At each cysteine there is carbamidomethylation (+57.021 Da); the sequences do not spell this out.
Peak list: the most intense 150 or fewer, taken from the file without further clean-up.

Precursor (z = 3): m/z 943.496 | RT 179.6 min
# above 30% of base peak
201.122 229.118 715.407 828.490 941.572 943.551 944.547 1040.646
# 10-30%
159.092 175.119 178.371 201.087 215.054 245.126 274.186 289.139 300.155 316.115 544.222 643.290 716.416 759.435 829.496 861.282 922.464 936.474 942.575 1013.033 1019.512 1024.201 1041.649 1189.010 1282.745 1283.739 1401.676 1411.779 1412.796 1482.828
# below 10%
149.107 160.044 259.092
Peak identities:
mz,ion
175.119,y1
274.186,y2
715.407,y6
828.490,y7
941.572,y8
1040.646,y9
1282.745,y12
1411.779,y13
1482.828,y14
229.118,b2
300.155,b3
544.222,b5
643.290,b6
201.122,a2
201.087,internal AE
316.115,internal AED
716.416,y6 isotope
829.496,y7 isotope
942.575,y8 isotope
1041.649,y9 isotope
1283.739,y12 isotope
Suggested sequence: DIAEDVFCILAVAEGNAVLIAEQLVR, 90%
Mods: only the fixed ones; Monoisotopic mass: 2827.4790 Da; Explained intensity: 57%; Bond coverage: 13 of 25; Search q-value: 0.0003

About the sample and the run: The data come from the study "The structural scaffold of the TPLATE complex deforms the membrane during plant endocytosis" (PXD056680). The specimen is from Arabidopsis thaliana. The proteins had been digested by trypsin.